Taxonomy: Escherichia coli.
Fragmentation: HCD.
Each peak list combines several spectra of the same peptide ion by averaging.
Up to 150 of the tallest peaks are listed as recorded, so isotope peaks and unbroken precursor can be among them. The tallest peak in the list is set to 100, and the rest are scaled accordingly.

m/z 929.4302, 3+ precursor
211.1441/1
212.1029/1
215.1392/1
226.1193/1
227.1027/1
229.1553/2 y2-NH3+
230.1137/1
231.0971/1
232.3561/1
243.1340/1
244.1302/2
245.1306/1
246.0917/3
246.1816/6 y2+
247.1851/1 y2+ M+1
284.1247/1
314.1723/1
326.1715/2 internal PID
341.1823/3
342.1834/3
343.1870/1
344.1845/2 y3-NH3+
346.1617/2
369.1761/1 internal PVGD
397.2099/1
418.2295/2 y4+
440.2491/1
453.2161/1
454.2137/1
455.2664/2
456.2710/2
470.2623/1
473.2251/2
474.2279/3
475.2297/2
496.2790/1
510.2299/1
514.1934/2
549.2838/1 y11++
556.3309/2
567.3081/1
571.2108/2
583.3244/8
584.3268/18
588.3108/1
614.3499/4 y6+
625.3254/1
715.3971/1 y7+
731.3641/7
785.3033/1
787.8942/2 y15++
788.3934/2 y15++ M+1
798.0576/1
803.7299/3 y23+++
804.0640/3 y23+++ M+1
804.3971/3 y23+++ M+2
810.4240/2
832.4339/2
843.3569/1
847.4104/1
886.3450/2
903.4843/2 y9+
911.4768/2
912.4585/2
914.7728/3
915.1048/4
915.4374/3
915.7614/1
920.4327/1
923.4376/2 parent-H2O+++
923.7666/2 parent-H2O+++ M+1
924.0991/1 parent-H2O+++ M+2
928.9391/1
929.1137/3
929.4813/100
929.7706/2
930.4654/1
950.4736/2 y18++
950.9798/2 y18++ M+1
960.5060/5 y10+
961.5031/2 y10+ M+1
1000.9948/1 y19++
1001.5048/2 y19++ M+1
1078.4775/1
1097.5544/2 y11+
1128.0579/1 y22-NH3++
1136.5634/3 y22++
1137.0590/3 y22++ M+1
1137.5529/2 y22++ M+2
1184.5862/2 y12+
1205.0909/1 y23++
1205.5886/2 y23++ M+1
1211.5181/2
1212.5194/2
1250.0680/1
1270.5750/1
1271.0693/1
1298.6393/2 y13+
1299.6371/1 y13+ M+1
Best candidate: MAM[Carboxy]HGVDTPIDYLNSHGTSTPVGDVK [99%]
Modifications: carboxylation on M3; Bond coverage: 14 of 25; Source protein: 3-oxoacyl-[acyl-carrier-protein] synthase 1 (fabB, P0A953); Location: 283-308; Residues whose order the peaks leave open: M1-M3, G5-D7, P9-D11, Y12-L13, T18-S19, P21-V22, G23-D24, V25-K26